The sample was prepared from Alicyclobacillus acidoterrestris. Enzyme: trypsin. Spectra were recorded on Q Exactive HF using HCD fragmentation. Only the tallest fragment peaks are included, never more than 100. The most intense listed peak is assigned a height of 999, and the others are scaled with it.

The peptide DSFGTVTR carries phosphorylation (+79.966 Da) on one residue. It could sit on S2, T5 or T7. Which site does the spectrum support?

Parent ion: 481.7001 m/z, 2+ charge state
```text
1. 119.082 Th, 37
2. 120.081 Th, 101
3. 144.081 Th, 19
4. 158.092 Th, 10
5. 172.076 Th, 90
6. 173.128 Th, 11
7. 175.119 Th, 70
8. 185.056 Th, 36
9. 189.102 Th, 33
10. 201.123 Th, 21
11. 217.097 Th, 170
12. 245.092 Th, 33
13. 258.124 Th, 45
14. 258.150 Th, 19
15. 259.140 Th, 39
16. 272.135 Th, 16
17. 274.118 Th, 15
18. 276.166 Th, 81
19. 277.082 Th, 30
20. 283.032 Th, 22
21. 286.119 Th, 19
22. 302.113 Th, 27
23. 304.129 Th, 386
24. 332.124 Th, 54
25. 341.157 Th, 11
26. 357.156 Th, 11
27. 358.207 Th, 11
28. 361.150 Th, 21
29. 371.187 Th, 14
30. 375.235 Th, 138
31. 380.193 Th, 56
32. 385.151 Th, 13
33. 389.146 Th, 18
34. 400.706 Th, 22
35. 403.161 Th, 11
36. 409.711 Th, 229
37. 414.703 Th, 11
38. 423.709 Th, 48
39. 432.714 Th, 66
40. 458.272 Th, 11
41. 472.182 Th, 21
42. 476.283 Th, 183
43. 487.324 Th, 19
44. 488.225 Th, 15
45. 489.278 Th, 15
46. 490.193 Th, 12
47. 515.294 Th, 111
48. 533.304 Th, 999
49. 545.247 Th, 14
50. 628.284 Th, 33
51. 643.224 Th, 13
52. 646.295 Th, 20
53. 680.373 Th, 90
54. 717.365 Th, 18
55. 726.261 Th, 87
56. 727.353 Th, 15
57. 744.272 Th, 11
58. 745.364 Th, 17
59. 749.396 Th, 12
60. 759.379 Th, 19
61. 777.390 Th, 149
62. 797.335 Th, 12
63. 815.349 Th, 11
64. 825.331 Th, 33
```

When tested against y4 at 476.283, y5 at 533.304 and y6 at 680.373, the placement at S2 holds and the placement at T5 does not. y3 at 375.235, y4 at 476.283 and y5 at 533.304 will fit S2 but will not fit T7. Site = S2; peptide = DS[Phospho]FGTVTR.

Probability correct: 0.99
Annotation:
mz,ion
120.081,imm(F)
158.092,y1-NH3
173.128,internal TV-CO
175.119,y1
185.056,b2-H3PO4
201.123,internal TV
258.150,y5-H2O^2
259.140,y2-NH3
276.166,y2
283.032,b2
332.124,b3-H3PO4
358.207,y3-NH3
375.235,y3
389.146,b4-H3PO4
432.714,precursor-H3PO4^2
458.272,y4-H2O
476.283,y4
490.193,b5-H3PO4
515.294,y5-H2O
533.304,y5
680.373,y6
749.396,y7-H3PO4